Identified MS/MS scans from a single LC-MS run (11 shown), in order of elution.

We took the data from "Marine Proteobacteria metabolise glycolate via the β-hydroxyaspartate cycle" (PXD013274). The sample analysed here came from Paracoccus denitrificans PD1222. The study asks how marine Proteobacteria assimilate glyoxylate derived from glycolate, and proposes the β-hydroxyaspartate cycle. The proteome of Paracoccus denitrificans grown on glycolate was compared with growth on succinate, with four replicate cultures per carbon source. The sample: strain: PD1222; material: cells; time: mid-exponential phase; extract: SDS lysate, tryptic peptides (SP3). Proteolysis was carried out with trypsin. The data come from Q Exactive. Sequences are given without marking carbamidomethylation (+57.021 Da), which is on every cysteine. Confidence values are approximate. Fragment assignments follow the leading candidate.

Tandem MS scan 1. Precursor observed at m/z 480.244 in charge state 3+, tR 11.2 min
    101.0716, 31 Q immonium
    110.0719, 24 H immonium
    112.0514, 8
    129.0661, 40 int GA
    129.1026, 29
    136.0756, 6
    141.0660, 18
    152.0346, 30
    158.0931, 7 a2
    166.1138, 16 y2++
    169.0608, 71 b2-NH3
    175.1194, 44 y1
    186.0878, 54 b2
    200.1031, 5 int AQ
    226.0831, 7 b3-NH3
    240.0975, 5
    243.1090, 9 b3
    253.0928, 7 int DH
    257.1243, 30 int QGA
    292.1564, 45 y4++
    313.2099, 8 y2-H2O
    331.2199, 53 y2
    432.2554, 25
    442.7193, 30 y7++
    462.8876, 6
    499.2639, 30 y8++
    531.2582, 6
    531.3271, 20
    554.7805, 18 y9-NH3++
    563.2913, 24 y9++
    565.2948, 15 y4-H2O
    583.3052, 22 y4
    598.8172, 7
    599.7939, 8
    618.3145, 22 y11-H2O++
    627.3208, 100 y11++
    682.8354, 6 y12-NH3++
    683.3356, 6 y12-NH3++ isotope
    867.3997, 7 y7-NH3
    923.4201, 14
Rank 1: GQGAQLSVDHDRR
ID confidence: 99%

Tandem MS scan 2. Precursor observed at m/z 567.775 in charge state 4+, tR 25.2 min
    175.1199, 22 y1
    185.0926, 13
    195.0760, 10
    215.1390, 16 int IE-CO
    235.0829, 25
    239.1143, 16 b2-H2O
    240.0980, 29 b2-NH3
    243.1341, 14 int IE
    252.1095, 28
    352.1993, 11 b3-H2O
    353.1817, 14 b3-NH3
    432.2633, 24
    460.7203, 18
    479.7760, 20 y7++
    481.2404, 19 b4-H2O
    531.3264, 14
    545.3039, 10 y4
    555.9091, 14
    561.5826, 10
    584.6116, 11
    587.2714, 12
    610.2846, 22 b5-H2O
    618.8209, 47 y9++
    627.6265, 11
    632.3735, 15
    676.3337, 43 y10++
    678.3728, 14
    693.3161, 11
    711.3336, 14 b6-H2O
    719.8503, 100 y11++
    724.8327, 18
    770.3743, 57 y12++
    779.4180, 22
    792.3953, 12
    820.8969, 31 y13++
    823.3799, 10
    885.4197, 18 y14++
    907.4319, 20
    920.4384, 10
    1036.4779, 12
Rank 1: QQIEETTSDYDREKLQER
ID confidence: 99%
Probably mixed in: NHGAFHEDCTVSIGR (3+), giving 252.1095 = b2, 531.3264 = y5, 632.3735 = y6, 907.4319 = y8, 1036.4779 = y9

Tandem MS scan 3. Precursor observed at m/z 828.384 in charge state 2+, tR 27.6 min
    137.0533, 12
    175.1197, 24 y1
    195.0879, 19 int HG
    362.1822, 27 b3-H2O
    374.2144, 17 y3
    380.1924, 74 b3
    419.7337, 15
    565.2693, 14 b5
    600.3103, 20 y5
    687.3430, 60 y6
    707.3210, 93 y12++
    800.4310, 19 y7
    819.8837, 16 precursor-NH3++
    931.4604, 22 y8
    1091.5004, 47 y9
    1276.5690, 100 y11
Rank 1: ELHGQCMISPEAQR
ID confidence: 99%

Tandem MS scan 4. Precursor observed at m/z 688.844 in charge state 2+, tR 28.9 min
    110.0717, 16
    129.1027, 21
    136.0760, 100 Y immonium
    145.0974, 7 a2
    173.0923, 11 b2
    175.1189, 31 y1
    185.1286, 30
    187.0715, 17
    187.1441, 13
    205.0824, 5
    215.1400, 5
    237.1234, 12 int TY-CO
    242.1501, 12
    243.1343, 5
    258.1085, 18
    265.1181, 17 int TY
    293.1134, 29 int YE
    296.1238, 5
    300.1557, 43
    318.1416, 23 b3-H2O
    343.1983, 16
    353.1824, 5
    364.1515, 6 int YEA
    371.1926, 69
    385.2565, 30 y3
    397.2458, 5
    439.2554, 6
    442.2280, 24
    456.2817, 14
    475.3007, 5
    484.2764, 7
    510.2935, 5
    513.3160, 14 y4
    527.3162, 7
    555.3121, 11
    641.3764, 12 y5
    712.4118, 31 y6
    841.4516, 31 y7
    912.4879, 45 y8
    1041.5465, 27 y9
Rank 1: ATYEAEAQQPLR
ID confidence: 99%

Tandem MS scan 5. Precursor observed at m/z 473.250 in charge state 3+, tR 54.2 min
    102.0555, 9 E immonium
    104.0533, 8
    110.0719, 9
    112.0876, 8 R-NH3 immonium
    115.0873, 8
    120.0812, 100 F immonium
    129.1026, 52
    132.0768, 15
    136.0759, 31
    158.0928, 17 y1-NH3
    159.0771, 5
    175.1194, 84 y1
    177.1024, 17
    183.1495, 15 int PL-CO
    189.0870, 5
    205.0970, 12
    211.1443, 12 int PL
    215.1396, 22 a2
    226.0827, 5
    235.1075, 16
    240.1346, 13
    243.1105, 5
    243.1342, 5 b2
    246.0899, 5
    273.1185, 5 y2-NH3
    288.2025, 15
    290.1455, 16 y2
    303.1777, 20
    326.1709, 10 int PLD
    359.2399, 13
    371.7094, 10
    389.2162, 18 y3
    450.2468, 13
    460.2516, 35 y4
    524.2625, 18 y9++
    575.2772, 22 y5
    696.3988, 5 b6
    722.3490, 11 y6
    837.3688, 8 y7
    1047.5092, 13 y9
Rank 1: LEKPLDFDAVDR
ID confidence: 99%

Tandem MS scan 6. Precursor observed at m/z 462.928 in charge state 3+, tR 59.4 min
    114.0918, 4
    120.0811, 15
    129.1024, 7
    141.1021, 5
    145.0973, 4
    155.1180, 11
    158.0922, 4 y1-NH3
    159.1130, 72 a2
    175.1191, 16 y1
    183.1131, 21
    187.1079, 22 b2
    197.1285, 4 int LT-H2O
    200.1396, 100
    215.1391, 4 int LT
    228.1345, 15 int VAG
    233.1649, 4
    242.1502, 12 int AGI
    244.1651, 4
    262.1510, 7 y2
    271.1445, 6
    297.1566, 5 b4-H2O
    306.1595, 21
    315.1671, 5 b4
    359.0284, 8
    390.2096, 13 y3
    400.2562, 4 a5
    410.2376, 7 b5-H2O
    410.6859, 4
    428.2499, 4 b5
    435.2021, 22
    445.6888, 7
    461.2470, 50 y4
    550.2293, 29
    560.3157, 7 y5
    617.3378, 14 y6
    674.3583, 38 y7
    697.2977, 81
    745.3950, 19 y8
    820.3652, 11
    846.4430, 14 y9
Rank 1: SVAGILTAGGVAQSR
ID confidence: 99%

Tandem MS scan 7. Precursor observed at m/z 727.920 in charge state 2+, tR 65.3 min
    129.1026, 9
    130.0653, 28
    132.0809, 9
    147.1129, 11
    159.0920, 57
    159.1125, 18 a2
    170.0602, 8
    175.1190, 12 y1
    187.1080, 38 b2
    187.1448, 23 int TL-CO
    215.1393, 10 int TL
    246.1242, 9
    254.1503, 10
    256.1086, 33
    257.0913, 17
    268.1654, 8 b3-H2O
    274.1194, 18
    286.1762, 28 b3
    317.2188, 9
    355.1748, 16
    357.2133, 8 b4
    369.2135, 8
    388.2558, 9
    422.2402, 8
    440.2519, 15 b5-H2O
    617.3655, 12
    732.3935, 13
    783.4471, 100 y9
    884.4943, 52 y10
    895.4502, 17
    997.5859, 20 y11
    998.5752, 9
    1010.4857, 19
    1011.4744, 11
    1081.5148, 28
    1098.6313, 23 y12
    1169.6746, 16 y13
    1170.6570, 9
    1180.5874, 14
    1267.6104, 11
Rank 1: SVVATLTPAAAAAGVR
ID confidence: 90%

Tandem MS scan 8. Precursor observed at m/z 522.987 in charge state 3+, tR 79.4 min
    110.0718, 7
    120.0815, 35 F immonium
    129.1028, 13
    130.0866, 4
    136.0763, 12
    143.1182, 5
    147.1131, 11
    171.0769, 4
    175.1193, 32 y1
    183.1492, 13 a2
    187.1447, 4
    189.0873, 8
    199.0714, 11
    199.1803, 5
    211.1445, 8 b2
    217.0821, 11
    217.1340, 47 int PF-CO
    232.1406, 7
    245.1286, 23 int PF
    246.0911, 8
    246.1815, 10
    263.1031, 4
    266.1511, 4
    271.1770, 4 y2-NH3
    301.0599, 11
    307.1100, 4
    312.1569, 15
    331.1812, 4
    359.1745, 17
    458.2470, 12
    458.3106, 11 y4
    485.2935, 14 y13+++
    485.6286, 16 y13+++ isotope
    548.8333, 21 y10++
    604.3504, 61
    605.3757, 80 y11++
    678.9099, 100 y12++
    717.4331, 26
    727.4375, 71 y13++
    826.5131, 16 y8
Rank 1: IPFLNRPATVAVLR
ID confidence: 99%

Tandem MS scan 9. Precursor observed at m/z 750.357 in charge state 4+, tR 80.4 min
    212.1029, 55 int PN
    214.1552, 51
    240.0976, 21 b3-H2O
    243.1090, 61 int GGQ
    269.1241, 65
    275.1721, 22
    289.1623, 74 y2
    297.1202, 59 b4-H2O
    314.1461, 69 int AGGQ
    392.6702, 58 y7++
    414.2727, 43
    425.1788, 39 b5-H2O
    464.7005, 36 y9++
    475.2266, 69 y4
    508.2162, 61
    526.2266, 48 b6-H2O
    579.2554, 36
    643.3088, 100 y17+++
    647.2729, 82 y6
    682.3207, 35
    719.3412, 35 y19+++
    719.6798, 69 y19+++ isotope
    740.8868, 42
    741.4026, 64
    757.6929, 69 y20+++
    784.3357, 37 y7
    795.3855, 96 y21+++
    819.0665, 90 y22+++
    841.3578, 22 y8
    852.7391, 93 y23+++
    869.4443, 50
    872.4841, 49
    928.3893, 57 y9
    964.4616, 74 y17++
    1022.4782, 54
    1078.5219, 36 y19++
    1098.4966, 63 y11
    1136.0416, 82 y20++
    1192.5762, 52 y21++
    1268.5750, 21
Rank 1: EAGGQTALDIDYRPNLWGLSGHGDGENR
ID confidence: 90%

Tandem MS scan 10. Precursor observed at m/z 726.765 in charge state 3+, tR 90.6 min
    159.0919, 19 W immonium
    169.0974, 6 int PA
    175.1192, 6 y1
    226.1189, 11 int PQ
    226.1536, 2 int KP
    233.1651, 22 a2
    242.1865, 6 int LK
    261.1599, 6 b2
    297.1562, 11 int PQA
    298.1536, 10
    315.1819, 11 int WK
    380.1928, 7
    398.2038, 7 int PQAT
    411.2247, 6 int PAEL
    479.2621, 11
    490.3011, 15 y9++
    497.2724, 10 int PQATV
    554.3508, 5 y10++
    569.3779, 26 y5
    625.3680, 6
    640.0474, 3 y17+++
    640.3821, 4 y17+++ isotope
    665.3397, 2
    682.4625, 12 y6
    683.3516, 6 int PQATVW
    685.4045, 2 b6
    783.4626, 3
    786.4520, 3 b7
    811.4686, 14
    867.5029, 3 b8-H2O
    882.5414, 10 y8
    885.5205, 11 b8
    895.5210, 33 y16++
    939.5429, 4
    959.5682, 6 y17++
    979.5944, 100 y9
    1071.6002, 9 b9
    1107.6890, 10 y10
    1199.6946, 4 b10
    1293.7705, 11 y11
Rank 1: FLKPQATVWKPAELPLALR
ID confidence: 99%

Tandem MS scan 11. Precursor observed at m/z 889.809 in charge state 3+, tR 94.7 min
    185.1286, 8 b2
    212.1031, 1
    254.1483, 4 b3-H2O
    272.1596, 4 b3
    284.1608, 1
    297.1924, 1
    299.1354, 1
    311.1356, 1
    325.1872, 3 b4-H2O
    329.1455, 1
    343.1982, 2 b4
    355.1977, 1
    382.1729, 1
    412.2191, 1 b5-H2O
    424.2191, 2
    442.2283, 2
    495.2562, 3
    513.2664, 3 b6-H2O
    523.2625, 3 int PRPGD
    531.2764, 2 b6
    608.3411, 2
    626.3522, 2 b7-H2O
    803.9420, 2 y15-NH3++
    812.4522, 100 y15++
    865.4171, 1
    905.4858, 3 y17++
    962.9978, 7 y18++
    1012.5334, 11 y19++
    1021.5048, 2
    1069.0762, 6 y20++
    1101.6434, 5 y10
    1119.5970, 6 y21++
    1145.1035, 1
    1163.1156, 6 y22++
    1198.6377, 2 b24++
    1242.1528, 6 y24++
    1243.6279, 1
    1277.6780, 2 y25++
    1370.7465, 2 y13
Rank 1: IASASTLVDADPRPGDLVATQGLFPR
ID confidence: 99%